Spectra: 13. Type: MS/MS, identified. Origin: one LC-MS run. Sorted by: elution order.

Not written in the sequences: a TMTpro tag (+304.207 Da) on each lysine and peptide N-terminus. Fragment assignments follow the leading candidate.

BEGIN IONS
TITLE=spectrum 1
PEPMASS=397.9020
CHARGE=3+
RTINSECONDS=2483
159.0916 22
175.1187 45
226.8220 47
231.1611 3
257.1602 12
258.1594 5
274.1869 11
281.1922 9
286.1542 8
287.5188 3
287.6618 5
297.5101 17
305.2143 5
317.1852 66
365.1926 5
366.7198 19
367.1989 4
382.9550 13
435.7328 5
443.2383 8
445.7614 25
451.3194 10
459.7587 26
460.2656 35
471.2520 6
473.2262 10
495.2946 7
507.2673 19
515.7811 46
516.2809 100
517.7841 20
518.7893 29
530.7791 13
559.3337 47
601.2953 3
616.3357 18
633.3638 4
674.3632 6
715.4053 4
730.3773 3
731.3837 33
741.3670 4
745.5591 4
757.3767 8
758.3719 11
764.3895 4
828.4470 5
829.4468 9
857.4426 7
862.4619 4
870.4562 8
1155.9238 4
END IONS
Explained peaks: 159.0916 = Imm-W; 175.1187 = y1; 231.1611 = b1^2; 257.1602 = y2-17; 258.1594 = internal VW-28; 274.1869 = y2; 286.1542 = internal VW; 305.2143 = cleaved tag; 317.1852 = b3^2; 366.7198 = b4^2; 443.2383 = y3-17; 459.7587 = b5^2; 460.2656 = y3; 559.3337 = y4; 616.3357 = b3-17; 633.3638 = b3; 674.3632 = y5; 715.4053 = b4-17; 731.3837 = y6
Possible sequences:
* RGDVWVR	firm, 99%
Elemental formula: C47[13C]7H87N15[15N]2O13; Error: -0.3 ppm; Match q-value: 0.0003; Taxon: Bdellovibrio bacteriovorus

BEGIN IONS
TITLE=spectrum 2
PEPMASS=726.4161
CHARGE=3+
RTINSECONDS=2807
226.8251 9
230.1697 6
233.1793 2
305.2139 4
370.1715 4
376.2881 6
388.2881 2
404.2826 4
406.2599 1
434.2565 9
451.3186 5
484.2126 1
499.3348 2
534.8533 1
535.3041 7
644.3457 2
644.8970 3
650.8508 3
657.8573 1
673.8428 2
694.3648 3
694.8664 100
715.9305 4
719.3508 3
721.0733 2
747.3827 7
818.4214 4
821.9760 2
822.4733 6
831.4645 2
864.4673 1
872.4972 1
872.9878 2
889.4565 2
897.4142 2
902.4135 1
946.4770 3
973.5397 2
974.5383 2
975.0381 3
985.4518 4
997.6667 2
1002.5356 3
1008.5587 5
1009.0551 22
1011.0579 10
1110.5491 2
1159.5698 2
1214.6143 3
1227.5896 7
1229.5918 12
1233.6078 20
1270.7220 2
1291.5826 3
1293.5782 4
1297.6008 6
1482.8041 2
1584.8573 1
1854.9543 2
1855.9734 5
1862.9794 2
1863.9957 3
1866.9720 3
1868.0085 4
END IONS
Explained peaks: 305.2139 = cleaved tag; 406.2599 = a1; 434.2565 = b1; 451.3186 = y1; 499.3348 = y3^2; 534.8533 = y4^2; 535.3041 = b2; 644.8970 = y6^2; 715.9305 = y8^2; 747.3827 = b4; 818.4214 = b5; 821.9760 = y10^2; 872.4972 = y11^2; 889.4565 = b6; 946.4770 = b7; 997.6667 = y3
Possible sequences:
* ETPDAAGYANKK	good, 90%
Elemental formula: C78[13C]21H160N18[15N]6O29; Error: -2.1 ppm; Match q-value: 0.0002; Taxon: Bdellovibrio bacteriovorus

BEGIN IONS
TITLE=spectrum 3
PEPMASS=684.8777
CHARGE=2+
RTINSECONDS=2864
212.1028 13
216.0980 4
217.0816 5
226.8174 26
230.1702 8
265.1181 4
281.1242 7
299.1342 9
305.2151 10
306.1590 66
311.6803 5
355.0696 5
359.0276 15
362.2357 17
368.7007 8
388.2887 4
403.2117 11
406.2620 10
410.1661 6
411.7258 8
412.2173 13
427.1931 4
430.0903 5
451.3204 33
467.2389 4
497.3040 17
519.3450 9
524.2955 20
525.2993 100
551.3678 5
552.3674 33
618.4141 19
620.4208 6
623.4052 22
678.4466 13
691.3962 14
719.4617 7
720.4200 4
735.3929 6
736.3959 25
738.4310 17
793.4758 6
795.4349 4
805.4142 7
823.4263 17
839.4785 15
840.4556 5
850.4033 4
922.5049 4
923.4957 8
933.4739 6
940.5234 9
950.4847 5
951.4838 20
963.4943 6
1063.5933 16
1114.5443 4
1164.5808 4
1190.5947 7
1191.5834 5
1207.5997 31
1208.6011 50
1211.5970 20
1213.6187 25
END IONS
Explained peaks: 305.2151 = cleaved tag; 306.1590 = y2; 406.2620 = b1; 519.3450 = b2; 618.4141 = b3; 719.4617 = b4; 850.4033 = y7; 963.4943 = y8; 1063.5933 = b7
Possible sequences:
* TIVTQTDMR	firm, 98%
Elemental formula: C51[13C]7H102N14[15N]2O19S; Error: +0.4 ppm; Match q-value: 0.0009; Taxon: Bdellovibrio bacteriovorus
Another precursor seems to contribute: GYPNSQYTTDATK, 3+, precursor 685.36. Ions: 451.3204 = y1; 525.2993 = b2; 552.3674 = y2; 623.4052 = y3; 736.3959 = b4; 738.4310 = y4; 823.4263 = b5; 839.4785 = y5; 940.5234 = y6; 951.4838 = b6; 1114.5443 = b7

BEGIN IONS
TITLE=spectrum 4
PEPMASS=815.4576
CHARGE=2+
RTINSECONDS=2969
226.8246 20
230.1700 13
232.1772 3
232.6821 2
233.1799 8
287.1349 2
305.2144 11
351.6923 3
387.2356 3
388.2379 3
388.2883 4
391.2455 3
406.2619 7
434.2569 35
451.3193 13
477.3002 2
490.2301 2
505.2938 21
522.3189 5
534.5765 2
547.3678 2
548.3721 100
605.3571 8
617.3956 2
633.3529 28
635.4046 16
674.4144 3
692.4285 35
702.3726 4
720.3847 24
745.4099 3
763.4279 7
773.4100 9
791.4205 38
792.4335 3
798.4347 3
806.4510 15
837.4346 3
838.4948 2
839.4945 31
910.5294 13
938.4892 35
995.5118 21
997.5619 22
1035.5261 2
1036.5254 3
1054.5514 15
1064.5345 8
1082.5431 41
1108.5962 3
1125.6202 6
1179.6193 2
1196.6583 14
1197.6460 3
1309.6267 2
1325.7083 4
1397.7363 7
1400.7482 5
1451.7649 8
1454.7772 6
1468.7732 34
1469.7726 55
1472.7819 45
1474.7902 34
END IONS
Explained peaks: 287.1349 = internal AQS; 305.2144 = cleaved tag; 406.2619 = a1; 434.2569 = b1; 451.3193 = y1; 477.3002 = a2; 505.2938 = b2; 548.3721 = y2; 605.3571 = a3; 617.3956 = y3-18; 633.3529 = b3; 635.4046 = y3; 674.4144 = y4-18; 692.4285 = y4; 702.3726 = b4-18; 720.3847 = b4; 763.4279 = a5; 773.4100 = b5-18; 791.4205 = b5; 806.4510 = parent-18^2; 839.4945 = y5; 910.5294 = y6; 938.4892 = b6; 995.5118 = b7; 997.5619 = y7; 1054.5514 = a8; 1064.5345 = b8-18; 1082.5431 = b8; 1108.5962 = y8-17; 1125.6202 = y8; 1196.6583 = y9
Possible sequences:
* EAQSAFGSPK	firm, 99%
Elemental formula: C60[13C]14H118N14[15N]4O22; Error: -0.8 ppm; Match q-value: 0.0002; Taxon: Bdellovibrio bacteriovorus

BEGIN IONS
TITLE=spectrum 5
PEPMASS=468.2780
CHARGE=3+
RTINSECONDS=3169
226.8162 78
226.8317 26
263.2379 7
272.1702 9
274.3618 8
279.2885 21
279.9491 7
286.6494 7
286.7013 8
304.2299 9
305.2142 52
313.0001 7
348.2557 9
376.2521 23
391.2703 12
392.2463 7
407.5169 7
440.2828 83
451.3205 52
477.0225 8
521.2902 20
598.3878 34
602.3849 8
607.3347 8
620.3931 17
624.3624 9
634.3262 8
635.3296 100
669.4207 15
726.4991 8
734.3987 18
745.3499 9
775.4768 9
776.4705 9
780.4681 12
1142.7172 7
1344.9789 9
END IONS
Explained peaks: 305.2142 = cleaved tag; 392.2463 = b1; 451.3205 = y1; 521.2902 = b2; 598.3878 = y2; 607.3347 = a3; 635.3296 = b3; 669.4207 = y3; 734.3987 = b4
Possible sequences:
* SENVAFK	firm, 99%
Elemental formula: C51[13C]14H105N11[15N]4O18; Error: +0.6 ppm; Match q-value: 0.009; Taxon: Bdellovibrio bacteriovorus

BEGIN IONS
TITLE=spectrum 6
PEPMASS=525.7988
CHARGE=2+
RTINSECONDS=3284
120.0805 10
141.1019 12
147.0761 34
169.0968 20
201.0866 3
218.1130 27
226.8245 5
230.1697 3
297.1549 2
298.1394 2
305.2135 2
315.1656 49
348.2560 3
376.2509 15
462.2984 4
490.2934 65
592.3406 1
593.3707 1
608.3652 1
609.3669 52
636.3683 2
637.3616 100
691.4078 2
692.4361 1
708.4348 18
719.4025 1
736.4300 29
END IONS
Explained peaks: 120.0805 = Imm-F; 141.1019 = internal PA-28; 147.0761 = y1; 169.0968 = internal PA; 201.0866 = y2-17; 218.1130 = y2; 297.1549 = y3-18; 298.1394 = y3-17; 305.2135 = cleaved tag; 315.1656 = y3; 348.2560 = a1; 376.2509 = b1; 462.2984 = a2; 490.2934 = b2; 609.3669 = a3; 637.3616 = b3; 708.4348 = a4; 719.4025 = b4-17; 736.4300 = b4
Possible sequences:
* ANFVPAQ	firm, 99%
Elemental formula: C42[13C]7H76N10[15N]2O13; Error: +0.0 ppm; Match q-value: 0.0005; Taxon: Bdellovibrio bacteriovorus

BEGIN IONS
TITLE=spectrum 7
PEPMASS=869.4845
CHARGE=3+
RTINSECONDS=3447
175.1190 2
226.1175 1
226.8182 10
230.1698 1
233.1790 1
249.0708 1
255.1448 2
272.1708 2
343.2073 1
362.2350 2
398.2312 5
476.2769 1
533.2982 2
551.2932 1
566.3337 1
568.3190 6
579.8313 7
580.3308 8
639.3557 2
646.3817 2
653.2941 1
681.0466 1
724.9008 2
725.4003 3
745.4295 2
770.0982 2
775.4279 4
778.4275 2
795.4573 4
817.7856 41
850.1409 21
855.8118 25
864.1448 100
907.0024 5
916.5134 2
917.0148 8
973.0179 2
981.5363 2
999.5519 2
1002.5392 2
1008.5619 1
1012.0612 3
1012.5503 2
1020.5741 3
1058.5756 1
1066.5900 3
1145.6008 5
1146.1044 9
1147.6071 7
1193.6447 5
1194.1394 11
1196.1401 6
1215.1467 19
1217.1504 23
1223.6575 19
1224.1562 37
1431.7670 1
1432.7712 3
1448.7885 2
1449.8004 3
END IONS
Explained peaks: 175.1190 = y1; 255.1448 = y2-17; 272.1708 = y2; 343.2073 = y3; 362.2350 = b1; 398.2312 = y7^2; 476.2769 = b2; 533.2982 = b3; 551.2932 = y5-17; 568.3190 = y5; 579.8313 = b9^2; 580.3308 = b9^2+i; 646.3817 = b4; 724.9008 = y13^2; 725.4003 = y13^2+i; 775.4279 = b5; 778.4275 = y7-17; 795.4573 = y7; 916.5134 = y17^2; 1431.7670 = y13-17; 1448.7885 = y13; 1449.8004 = y13+i
Possible sequences:
* GNGIELGGRPINISEARPQAPR	good, 90%
Elemental formula: C105[13C]7H189N35[15N]2O34; Error: -2.2 ppm; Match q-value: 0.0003; Taxon: Bdellovibrio bacteriovorus

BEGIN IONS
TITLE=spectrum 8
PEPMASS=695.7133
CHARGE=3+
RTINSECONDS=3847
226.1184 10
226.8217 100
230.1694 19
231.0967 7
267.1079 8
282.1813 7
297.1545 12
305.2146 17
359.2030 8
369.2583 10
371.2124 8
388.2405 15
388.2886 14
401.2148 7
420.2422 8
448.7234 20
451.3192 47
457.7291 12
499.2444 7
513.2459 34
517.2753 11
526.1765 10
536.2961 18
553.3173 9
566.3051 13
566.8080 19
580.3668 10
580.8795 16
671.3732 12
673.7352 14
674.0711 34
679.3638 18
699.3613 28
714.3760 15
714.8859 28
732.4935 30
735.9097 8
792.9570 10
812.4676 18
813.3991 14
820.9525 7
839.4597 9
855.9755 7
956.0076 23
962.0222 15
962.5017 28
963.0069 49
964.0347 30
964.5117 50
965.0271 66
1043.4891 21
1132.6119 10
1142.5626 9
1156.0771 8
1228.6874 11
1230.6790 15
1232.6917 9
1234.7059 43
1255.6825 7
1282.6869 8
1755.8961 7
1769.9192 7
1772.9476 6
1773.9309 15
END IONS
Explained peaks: 305.2146 = cleaved tag; 359.2030 = y6^2; 371.2124 = y3-17; 388.2405 = y3; 536.2961 = b3; 699.3613 = b4; 812.4676 = y7-18; 813.3991 = b5; 956.0076 = b15^2; 1043.4891 = b7; 1142.5626 = b8
Possible sequences:
* SSGYNTEVILLTDGRR	good, 90%
Elemental formula: C83[13C]7H150N24[15N]2O30; Error: -0.3 ppm; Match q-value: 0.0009; Taxon: Bdellovibrio bacteriovorus

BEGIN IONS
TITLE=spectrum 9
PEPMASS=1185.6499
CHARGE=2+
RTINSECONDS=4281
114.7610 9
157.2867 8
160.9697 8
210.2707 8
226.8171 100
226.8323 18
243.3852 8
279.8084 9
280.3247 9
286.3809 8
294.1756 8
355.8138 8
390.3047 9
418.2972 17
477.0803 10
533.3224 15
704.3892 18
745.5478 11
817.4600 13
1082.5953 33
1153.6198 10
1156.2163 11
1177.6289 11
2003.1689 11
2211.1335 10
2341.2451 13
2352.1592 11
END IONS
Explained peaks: 390.3047 = a1; 418.2972 = b1; 533.3224 = b2; 704.3892 = b4; 817.4600 = b5; 1082.5953 = y12; 1153.6198 = y13
Possible sequences:
* IDGNLVEATAPPAGTAAAIASR	good, 90%
Elemental formula: C96[13C]7H173N27[15N]2O34; Error: -1.0 ppm; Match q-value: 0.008; Taxon: Bdellovibrio bacteriovorus

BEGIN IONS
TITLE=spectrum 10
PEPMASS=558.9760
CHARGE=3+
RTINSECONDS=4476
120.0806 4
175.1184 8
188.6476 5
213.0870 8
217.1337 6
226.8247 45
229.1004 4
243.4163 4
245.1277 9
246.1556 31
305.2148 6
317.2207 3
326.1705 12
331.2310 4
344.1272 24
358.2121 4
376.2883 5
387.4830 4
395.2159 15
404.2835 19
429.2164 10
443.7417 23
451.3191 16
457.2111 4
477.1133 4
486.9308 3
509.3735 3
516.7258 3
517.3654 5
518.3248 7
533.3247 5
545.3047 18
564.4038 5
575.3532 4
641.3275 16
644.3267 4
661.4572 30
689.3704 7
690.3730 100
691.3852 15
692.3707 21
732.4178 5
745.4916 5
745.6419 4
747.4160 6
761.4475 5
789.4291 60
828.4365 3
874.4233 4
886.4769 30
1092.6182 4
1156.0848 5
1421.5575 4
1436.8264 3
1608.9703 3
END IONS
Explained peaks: 120.0806 = Imm-F; 175.1184 = y1; 217.1337 = internal PF-28; 245.1277 = internal PF; 246.1556 = y2; 305.2148 = cleaved tag; 358.2121 = internal PFL; 376.2883 = a1; 395.2159 = y7^2; 404.2835 = b1; 443.7417 = y8^2; 518.3248 = b2; 545.3047 = y5; 641.3275 = internal PPFLAD; 690.3730 = b4; 692.3707 = y6; 886.4769 = y8
Possible sequences:
* VNGDVPPFLADAR	firm, 99%
Elemental formula: C69[13C]7H120N18[15N]2O22; Error: +0.0 ppm; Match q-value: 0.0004; Taxon: Bdellovibrio bacteriovorus

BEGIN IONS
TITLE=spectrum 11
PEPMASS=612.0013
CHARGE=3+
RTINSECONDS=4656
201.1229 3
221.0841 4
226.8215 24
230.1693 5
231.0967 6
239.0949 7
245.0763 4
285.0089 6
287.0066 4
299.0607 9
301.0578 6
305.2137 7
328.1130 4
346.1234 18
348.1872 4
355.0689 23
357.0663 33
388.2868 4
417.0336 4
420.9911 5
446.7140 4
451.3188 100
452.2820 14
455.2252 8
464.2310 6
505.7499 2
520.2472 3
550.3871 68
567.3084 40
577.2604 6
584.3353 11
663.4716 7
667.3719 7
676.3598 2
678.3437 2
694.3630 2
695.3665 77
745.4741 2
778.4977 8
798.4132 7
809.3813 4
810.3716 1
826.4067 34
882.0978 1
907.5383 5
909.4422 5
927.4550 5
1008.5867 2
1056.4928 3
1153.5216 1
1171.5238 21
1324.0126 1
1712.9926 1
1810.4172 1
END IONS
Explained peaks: 231.0967 = internal TE; 245.0763 = internal ED; 305.2137 = cleaved tag; 328.1130 = internal TED-18; 346.1234 = internal TED; 451.3188 = y1; 452.2820 = b1; 550.3871 = y2; 567.3084 = b2; 663.4716 = y3; 667.3719 = a3; 678.3437 = b3-17; 695.3665 = b3; 778.4977 = y4; 798.4132 = a4; 809.3813 = b4-17; 826.4067 = b4; 907.5383 = y5; 909.4422 = b5-18; 927.4550 = b5; 1008.5867 = y6; 1056.4928 = b6; 1153.5216 = b7-18; 1171.5238 = b7
Possible sequences:
* FDQMTEDLVK	firm, 99%
Elemental formula: C69[13C]14H134N14[15N]4O25S; Error: -1.0 ppm; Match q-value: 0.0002; Taxon: Bdellovibrio bacteriovorus

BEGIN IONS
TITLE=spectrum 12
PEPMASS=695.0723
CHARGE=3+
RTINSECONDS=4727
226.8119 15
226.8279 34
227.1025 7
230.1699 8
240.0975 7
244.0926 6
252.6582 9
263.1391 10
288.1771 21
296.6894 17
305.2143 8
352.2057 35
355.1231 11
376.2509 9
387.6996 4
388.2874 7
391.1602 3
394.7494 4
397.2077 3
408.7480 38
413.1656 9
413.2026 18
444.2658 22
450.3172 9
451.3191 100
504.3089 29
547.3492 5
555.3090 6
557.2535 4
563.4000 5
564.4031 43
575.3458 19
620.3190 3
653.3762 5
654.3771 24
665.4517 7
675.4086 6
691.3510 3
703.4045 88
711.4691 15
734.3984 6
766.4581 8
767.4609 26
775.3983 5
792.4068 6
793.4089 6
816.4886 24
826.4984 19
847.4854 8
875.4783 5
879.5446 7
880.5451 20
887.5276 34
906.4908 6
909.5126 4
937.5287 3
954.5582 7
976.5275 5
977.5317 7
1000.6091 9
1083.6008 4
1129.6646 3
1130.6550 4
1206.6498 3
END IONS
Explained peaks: 244.0926 = internal QD; 305.2143 = cleaved tag; 376.2509 = b1; 391.1602 = internal QDF; 451.3191 = y1; 504.3089 = b2; 547.3492 = a3; 564.4031 = y2; 575.3458 = b3; 675.4086 = a4; 703.4045 = b4; 711.4691 = y3; 816.4886 = b5; 826.4984 = y4; 887.5276 = b6; 937.5287 = y5-17; 954.5582 = y5; 1000.6091 = b7; 1083.6008 = y6
Possible sequences:
* AQAQIALEQDFIK	firm, 99%
Elemental formula: C82[13C]14H157N19[15N]4O27; Error: -0.9 ppm; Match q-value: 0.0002; Taxon: Bdellovibrio bacteriovorus

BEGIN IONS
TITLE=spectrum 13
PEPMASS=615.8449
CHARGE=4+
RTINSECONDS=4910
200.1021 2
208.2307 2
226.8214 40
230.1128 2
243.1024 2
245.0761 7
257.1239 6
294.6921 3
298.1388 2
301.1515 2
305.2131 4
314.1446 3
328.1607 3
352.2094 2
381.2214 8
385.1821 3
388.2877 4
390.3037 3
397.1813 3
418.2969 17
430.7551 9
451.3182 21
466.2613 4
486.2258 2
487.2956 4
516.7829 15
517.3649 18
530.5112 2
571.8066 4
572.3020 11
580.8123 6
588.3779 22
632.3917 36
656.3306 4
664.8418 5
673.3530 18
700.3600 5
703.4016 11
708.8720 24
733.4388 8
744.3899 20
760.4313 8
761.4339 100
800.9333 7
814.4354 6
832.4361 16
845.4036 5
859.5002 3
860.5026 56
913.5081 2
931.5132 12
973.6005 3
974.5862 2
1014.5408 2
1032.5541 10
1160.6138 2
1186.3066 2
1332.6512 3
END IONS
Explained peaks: 200.1021 = internal AQ; 230.1128 = internal QT; 245.0761 = internal DE; 257.1239 = internal AAN; 294.6921 = y2^2; 301.1515 = internal AQT; 305.2131 = cleaved tag; 314.1446 = internal NAQ; 328.1607 = internal AANA; 352.2094 = y3^2; 385.1821 = internal ANAQ; 390.3037 = a1; 418.2969 = b1; 451.3182 = y1; 466.2613 = y5^2; 516.7829 = y6^2; 517.3649 = b2; 571.8066 = y7-18^2; 572.3020 = y7-17^2; 580.8123 = y7^2; 588.3779 = y2; 632.3917 = b3; 664.8418 = y9-17^2; 673.3530 = y9^2; 700.3600 = y10-17^2; 703.4016 = y3; 708.8720 = y10^2; 733.4388 = a4; 744.3899 = y11^2; 761.4339 = b4; 800.9333 = y12^2; 814.4354 = y4-18; 860.5026 = b5; 913.5081 = y5-18; 931.5132 = y5; 1032.5541 = y6; 1160.6138 = y7
Possible sequences:
* LVDEVLAANAQTVEDHK	firm, 99%
Elemental formula: C95[13C]14H180N24[15N]4O35; Error: -0.5 ppm; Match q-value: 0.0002; Taxon: Bdellovibrio bacteriovorus

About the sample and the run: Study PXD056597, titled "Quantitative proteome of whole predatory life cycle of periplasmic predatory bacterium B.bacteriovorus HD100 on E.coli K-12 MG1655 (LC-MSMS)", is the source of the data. The material is from Bdellovibrio bacteriovorus HD100. The sample: strain: HD100 and K-12 MG1655; material: cell pellet; genotype: wild type; medium: Ca/HEPES buffer. Digestion: trypsin. Spectra from Orbitrap Fusion Lumos.